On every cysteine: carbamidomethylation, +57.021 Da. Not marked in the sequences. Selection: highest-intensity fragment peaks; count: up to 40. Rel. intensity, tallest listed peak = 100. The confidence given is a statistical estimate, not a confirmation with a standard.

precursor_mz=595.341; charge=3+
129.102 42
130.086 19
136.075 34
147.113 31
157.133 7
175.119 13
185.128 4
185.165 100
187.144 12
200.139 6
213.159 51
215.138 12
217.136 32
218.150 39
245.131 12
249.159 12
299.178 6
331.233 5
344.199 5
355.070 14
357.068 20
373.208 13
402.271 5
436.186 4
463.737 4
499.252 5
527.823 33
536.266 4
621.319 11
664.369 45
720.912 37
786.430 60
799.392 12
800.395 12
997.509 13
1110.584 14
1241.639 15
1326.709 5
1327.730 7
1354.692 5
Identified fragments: y1 +K 147.113, y2 +A 218.150, y3 +I 331.233, y4 +A 402.271, y10^2 527.823, y13 +TGD 1327.730, y13^2 664.369, y14^2 +I 720.912, y15^2 +M 786.430, b2 +VI 213.159, b3 +M 344.199, y1-H2O 129.102, y1-NH3 130.086, y2-H2O 200.139, b9-NH3 997.509, a2 185.165, internal AI-CO 157.133, internal AI 185.128, internal IT-CO 187.144, internal IT 215.138, internal IM-CO 217.136, internal IM 245.131
Proposed peptide: VIMITGDQRPTAVAIAK (near certain)
Molecular formula: C78H138N22O23S
Cleavages seen: 8 of 16
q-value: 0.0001
From protein: P-type sodium-transporting ATPase4 (TGGT1_278660, S7UZZ0)
Species: Toxoplasma gondii
Neutral mass: 1783.001 Da

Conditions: Sample species: Toxoplasma gondii GT1. The protease here was trypsin. The instrument used was Q Exactive Plus.